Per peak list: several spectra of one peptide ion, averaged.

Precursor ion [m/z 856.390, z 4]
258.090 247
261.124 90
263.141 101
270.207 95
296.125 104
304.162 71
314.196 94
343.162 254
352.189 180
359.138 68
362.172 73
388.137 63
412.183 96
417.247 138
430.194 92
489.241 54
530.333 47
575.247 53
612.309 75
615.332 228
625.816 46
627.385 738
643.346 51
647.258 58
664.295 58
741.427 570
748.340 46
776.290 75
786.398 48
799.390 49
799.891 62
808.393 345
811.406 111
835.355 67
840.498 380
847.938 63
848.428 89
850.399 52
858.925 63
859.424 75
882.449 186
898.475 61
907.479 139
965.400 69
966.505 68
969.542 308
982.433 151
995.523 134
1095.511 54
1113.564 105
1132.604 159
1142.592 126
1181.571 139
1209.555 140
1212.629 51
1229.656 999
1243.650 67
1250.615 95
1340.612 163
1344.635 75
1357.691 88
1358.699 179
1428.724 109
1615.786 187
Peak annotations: int. PC[Carbamidomethyl] (258.09), int. PY (261.12), y(2) (304.16), y(5)²⁺ (314.20), b(3) (343.16), int. TPC[Carbamidomethyl] (359.14), b(4)-H2O (412.18), y(3) (417.25), b(4) (430.19), int. PYEV (489.24), y(4) (530.33), b(5)-H2O (575.25), y(10)²⁺ (615.33), y(5) (627.39), int. PC[Carbamidomethyl]EPY (647.26), b(6) (664.30), y(6) (741.43), int. PC[Carbamidomethyl]EPYE (776.29), y(13)-H2O²⁺ (799.39), y(13)-NH3²⁺ (799.89), y(13)²⁺ (808.39), b(8) (835.36), y(7) (840.50), y(14)-NH3²⁺ (850.40), y(14)²⁺ (858.93), y(14)²⁺ isotope (859.42), b(9)-NH3 (965.40), y(8) (969.54), b(9) (982.43), b(10) (1095.51), y(9) (1132.60), y(10)-NH3 (1212.63), y(10) (1229.66), y(11) (1358.70), y(13) (1615.79)
First choice: NDLSYAGNFLN[Deamidated]MMFSTPC[Carbamidomethyl]EPYEVNPILER
Posterior probability: 0.99
PTMs: deamidation on N11 and carbamidomethylation on C18
Elemental formula: C151H224N36O49S3
Monoisotopic mass: 3421.5305 Da
Backbone bonds with an ion: 18 of 28
Protein: Citrate synthase (gltA, P0ABH7)
Location: 190-218
Taxon: Escherichia coli
Stretches of unproven order: N1-L3, Y5-A6, G7-N8, N11-S15, P17-C18, E28-R29

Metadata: The sample was taken from Escherichia coli. Fragmentation type: HCD.